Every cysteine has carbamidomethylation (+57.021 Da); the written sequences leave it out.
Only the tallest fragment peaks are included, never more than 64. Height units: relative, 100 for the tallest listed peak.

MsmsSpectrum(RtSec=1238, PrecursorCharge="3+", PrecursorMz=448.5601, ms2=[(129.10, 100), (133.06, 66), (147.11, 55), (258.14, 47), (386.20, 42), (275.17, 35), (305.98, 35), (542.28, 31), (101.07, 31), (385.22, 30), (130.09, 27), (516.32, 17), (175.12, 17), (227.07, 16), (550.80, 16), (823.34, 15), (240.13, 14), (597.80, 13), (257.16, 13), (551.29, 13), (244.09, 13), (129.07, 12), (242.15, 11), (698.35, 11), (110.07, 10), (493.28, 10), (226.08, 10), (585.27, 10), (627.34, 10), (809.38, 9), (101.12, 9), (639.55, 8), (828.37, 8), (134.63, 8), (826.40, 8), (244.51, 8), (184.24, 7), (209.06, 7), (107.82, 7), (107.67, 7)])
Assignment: DQDRGQQLQQK
ID confidence: very strong
PTMs: none; Formula: C53H90N20O21; Calculated monoisotopic mass: 1342.6589 Da; Matched intensity: 64%
Peaks accounted for: y1+ = 147.11 | y2+ = 275.17 | y4+ = 516.32 | y8++ = 493.28 | y9++ = 550.80 | b2+ = 244.09 | b7+ = 828.37 | y1-H2O+ = 129.10 | y1-NH3+ = 130.09 | y2-H2O+ = 257.16 | y2-NH3+ = 258.14 | y3-H2O+ = 385.22 | y3-NH3+ = 386.20 | y5-NH3+ = 627.34 | y9-NH3++ = 542.28 | b2-H2O+ = 226.08 | b2-NH3+ = 227.07 | int QL = 242.15 | imm(Q) = 101.07

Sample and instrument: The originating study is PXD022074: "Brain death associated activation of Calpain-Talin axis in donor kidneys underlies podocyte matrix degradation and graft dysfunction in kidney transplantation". The sample originates from Homo sapiens. Conditions of this sample: run type: fraction series; material: kidney cortex biopsy, pooled; fraction: gel slice 15. Enzymatic digestion was performed using trypsin. Spectrometer: Q Exactive HF.